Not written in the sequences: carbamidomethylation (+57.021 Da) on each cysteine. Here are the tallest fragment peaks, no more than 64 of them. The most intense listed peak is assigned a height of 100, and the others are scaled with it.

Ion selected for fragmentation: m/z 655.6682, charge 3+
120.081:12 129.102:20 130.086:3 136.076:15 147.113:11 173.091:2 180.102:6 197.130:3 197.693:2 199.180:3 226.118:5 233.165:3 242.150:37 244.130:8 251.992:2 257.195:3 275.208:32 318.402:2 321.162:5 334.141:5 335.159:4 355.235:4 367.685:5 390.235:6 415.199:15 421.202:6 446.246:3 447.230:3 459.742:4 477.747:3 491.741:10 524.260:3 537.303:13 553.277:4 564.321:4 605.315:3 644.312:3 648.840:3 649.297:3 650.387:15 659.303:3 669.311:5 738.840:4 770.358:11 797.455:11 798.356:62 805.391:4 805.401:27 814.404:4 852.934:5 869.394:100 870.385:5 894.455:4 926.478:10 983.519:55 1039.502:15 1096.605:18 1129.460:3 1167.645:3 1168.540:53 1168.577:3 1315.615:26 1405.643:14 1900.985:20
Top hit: LM[Oxidation]DRHEALGEFIFDKK
Estimated confidence: high, 99%
PTMs: oxidation on M2
Elemental formula: C88H137N23O26S
Precursor mass error: +0.1 ppm
Bond coverage: 12 of 15
Protein's organism: Trichoplusia ni
Order taken from the database: L1-M2, D3-H5
Ion assignments: immonium F 120.081 | y(1)-H2O 129.102 | y(1)-NH3 130.086 | y(1) 147.113 | b(2)-CH4SO 197.130 | int. ALG 242.150 | int. DK 244.130 | y(2)-H2O 257.195 | y(2) 275.208 | int. GEF 334.141 | b(5)^2 335.159 | y(3) 390.235 | b(8)^2 491.741 | y(4) 537.303 | b(5)-CH4SO 605.315 | y(11)^2 648.840 | b(11)-H2O^2 649.297 | y(5) 650.387 | b(5) 669.311 | a(6) 770.358 | y(6) 797.455 | b(6) 798.356 | b(7)-CH4SO 805.391 | y(14)^2 852.934 | b(7) 869.394 | y(8) 983.519 | b(9) 1039.502 | y(9) 1096.605 | y(10) 1167.645 | b(10) 1168.540 | b(11) 1315.615

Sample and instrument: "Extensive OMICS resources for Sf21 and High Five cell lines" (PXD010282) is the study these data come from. Species in the dataset: Spodoptera frugiperda and Trichoplusia ni. Conditions of this sample: strain: High Five; material: cells; extract: tryptic peptides, high pH reversed-phase prefractionated; method: MaxQuant Andromeda peak list, HCD FTMS. Digested with trypsin. Peaks come from MaxQuant's processed lists, in which most multiply charged fragments are given as 1+.